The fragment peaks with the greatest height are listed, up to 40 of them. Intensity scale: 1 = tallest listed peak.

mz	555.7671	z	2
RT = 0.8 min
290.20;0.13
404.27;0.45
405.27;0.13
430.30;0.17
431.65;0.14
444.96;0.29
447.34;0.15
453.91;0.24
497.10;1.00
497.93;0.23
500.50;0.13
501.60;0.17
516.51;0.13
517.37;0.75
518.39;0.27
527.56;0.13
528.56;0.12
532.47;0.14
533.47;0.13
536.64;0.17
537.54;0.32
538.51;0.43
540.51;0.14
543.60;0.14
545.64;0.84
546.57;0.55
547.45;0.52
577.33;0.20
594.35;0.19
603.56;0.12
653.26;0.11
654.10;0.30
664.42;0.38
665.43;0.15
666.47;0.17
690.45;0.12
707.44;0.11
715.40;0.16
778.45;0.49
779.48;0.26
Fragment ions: y4+ at 517.37, y6+ at 778.45, y3+ at 404.27, y5+ at 664.42, y4+ isotope at 518.39, y6+ isotope at 779.48, y7++ at 453.91, b5-NH3+ at 577.33, b5+ at 594.35, b4-NH3+ at 430.30, b4+ at 447.34, y5+ isotope at 665.43, y3+ isotope at 405.27, y2+ at 290.20, b6-NH3+ at 690.45, b6+ at 707.44
Sequence: FGQNFLNDR 99%
Precursor mass error: -5.2 ppm | Cleavages seen: 6 of 8 | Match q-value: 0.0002 | Measured neutral mass: 1109.520 Da | Order taken from the database: F1-G2, D8-R9

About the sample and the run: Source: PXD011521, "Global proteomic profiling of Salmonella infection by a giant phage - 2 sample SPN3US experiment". Enzyme: trypsin. Recorded on LTQ Orbitrap Velos. Fragment masses are of low resolution, good to about 0.5 m/z.